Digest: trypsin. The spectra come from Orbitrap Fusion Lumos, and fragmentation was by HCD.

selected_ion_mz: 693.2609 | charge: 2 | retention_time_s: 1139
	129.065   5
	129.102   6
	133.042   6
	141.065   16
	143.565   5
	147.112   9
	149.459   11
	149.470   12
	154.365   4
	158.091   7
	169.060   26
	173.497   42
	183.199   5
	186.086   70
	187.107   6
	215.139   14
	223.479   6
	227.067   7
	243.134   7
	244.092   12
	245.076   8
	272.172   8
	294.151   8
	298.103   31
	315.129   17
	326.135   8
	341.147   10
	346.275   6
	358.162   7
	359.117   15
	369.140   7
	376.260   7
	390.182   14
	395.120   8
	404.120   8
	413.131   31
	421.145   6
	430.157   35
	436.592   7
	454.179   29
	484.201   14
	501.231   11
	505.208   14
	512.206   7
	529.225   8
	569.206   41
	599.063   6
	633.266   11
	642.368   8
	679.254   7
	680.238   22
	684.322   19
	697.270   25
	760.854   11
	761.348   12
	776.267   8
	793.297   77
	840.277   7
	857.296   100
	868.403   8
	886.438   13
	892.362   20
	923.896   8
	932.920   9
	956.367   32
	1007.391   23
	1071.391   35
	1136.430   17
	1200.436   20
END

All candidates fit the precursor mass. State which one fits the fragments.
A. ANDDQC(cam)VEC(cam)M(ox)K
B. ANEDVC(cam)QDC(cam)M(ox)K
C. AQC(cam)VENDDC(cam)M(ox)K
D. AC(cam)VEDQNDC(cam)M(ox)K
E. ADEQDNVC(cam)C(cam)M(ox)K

B
Matches among the b and y ions: 5 for A, 13 for B, 4 for C, 4 for D and 3 for E.

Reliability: 0.99
Fragment matches: y_6 at 857.296, y_6-CH4SO at 793.297, b_2 at 186.086, y_4 at 569.206, b_4 at 430.157, y_8 at 1071.391, y_7 at 956.367, b_3-NH3 at 298.103, b_4-NH3 at 413.131, y_3 at 454.179, b_2-NH3 at 169.060, y_5 at 697.270, y_8-CH4SO at 1007.391, y_5-NH3 at 680.238, y_9 at 1200.436, y_7-CH4SO at 892.362, y_9-CH4SO at 1136.430, b_3 at 315.129, internal-NED at 359.117, y_4-CH4SO at 505.208, y_3-CH4SO at 390.182, internal-NE at 244.092, a_5 at 501.231, y_5-CH4SO at 633.266, y_1 at 147.112, internal-ED at 245.076, internal-C(cam)QD at 404.120, b_5 at 529.225, y_2 at 294.151, b_5-NH3 at 512.206, y_5-H2O at 679.254, a_2 at 158.091, y_6-NH3 at 840.277, internal-ED-H2O at 227.067, immonium C(cam) at 133.042, y_1-H2O at 129.102